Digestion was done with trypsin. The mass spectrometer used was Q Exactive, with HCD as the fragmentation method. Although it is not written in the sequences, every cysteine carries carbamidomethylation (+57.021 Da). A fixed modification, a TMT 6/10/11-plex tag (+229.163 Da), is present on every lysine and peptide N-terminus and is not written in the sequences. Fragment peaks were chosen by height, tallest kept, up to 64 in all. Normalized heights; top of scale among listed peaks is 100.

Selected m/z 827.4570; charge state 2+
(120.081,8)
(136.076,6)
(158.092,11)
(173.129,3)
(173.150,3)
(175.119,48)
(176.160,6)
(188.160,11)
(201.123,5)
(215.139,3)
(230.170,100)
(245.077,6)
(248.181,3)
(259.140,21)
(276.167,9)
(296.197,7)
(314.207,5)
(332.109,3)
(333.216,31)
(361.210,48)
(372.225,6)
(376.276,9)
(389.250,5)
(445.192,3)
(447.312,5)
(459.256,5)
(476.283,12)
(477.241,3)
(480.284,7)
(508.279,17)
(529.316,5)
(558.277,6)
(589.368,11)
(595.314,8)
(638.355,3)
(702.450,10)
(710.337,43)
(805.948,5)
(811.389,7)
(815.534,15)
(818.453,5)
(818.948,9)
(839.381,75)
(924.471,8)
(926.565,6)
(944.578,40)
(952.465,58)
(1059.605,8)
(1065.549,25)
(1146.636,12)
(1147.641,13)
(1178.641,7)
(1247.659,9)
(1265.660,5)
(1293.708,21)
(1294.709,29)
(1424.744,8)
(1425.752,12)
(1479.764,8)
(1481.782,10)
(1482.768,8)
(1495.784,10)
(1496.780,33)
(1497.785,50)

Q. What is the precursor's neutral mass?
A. 1652.899 Da, from (m/z − 1.00728) × 2.

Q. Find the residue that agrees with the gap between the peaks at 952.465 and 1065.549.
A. Spacing 113.084 -> leucine or isoleucine (L/I), residue mass 113.084.

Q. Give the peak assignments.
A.
| m/z | ion |
|---|---|
| 175.119 | y1 +R |
| 276.167 | y2 +T |
| 389.250 | y3 +L |
| 476.283 | y4 +S |
| 589.368 | y5 +L |
| 702.450 | y6 +L |
| 815.534 | y7 +I |
| 944.578 | y8 +E |
| 1059.605 | y9 +D |
| 1146.636 | y10 +S |
| 1293.708 | y11 +F |
| 361.210 | b1 +M |
| 508.279 | b2 +F |
| 595.314 | b3 +S |
| 710.337 | b4 +D |
| 839.381 | b5 +E |
| 952.465 | b6 +I |
| 1065.549 | b7 +L |
| 1178.641 | b8 +L |
| 1265.660 | b9 +S |
| 158.092 | y1-17 |
| 259.140 | y2-17 |
| 372.225 | y3-17 |
| 459.256 | y4-17 |
| 926.565 | y8-18 |
| 638.355 | y11-18^2 |
| 1247.659 | b9-18 |
| 333.216 | a1 |
| 480.284 | a2 |
| 811.389 | a5 |
| 924.471 | a6 |
| 818.453 | prec-18^2 |
| 818.948 | prec-17^2 |
| 173.129 | int(LS-28) |
| 201.123 | int(LS) |
| 215.139 | int(LT) |
| 245.077 | int(DE) |
| 296.197 | int(LLS-18) |
| 314.207 | int(LLS) |
| 332.109 | int(SDE) |
| 445.192 | int(SDEI) |
| 120.081 | immonium F |
| 230.170 | intact tag |
| 1147.641 | y10 iso1 |
| 1294.709 | y11 iso1 |

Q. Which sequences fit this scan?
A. MFSDEILLSLTR
Confidence in the match: 0.99

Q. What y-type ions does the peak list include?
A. y1, y2, y3, y4, y5, y6, y7, y8, y9, y10 and y11.

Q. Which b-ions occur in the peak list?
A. b1, b2, b3, b4, b5, b6, b7, b8 and b9.

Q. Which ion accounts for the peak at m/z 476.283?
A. m/z 476.283 is assigned as y4, that is, the last 4 residues (SLTR), charge 1+.